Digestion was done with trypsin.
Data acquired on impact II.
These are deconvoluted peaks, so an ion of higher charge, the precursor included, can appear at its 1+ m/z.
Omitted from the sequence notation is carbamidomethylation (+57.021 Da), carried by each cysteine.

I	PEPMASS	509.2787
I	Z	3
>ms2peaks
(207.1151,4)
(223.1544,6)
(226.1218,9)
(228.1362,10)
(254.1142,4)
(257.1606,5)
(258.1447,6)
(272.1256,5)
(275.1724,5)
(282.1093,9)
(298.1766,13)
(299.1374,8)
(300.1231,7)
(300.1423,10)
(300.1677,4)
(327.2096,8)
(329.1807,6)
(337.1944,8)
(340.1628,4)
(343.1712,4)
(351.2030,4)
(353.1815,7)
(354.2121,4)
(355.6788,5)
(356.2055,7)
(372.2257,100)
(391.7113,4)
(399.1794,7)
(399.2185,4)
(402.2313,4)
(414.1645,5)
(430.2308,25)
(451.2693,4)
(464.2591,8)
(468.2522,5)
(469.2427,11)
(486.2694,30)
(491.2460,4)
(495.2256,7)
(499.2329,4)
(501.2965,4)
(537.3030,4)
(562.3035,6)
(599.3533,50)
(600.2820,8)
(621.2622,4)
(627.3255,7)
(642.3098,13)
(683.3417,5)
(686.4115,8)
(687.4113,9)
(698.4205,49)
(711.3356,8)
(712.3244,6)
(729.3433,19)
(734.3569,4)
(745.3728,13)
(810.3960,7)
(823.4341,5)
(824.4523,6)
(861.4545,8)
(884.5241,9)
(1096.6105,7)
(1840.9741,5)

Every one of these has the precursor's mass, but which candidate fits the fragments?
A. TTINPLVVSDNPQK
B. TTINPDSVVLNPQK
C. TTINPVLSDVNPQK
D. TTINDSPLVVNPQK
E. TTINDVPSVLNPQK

Selected: B, TTINPDSVVLNPQK. Per candidate, the matched b and y ions number 5 for A, 10 for B, 5 for C, 6 for D and 7 for E.

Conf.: 99%
Annotated peaks:
y_2 +QK	275.1724
y_3 +P	372.2257
y_4 +N	486.2694
y_5 +L	599.3533
y_6 +V	698.4205
y_8 +SV	884.5241
y_10 +PD	1096.6105
b_4	430.2308
b_6 +PD	642.3098
b_7 +S	729.3433
y_2-H2O	257.1606
y_2-NH3	258.1447
y_3-H2O	354.2121
y_4-NH3	469.2427
b_3-H2O	298.1766
b_7-H2O	711.3356
b_7-NH3	712.3244
b_8-H2O	810.3960
int(PQ)	226.1218
int(IN)	228.1362
int(TIN)	329.1807
int(NPQ)	340.1628
int(NPDS)	414.1645